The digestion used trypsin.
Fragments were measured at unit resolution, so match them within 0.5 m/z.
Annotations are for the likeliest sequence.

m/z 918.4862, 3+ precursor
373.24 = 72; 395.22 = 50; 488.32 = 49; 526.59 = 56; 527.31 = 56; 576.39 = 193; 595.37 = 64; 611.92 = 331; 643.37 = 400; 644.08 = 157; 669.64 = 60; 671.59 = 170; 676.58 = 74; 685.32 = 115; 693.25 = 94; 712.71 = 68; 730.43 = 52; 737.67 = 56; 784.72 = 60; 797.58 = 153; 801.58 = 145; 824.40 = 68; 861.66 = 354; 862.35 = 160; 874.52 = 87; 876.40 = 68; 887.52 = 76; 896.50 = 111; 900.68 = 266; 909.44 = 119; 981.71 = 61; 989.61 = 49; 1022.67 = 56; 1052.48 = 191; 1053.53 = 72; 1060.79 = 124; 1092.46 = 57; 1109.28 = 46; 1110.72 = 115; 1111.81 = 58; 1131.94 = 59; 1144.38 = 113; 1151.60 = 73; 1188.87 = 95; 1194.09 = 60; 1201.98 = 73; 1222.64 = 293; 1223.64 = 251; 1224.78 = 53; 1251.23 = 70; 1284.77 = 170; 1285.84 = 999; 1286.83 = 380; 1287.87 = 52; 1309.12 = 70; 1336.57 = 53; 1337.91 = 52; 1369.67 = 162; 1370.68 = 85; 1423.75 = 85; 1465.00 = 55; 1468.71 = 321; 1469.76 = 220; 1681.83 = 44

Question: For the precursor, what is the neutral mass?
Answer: 2752.437 Da; that is (m/z − 1.00728) times 3.

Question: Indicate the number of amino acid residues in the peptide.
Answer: A total of 25 residues.

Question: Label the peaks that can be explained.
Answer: 671.59 y6; 784.72 y7 +I; 1060.79 y9 +FE; 1188.87 y11 +GA; 1285.84 y12 +P; 643.37 y12²⁺; 1022.67 y19²⁺; 1201.98 y22²⁺ +NED; 1251.23 y23²⁺ +V; 595.37 b5; 824.40 b7 +DN; 1052.48 b9 +ID; 1151.60 b10 +V; 576.39 b10²⁺; 1222.64 b11 +A; 611.92 b11²⁺; 1369.67 b12 +F; 685.32 b12²⁺; 1468.71 b13 +V; 693.25 y13²⁺ or b6-NH3; 909.44 a8 or y17²⁺; 1053.53 b9 iso1; 1223.64 b11 iso1; 1286.83 y12 iso1; 1370.68 b12 iso1; 1469.76 b13 iso1

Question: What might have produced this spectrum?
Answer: HDVNEDNIDVAFVPGAFEIPLVAK[Label:13C(6)15N(2)]K[Label:13C(6)15N(2)], confident

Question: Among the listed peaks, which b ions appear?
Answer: b5, b7, b9, b10, b11, b12 and b13.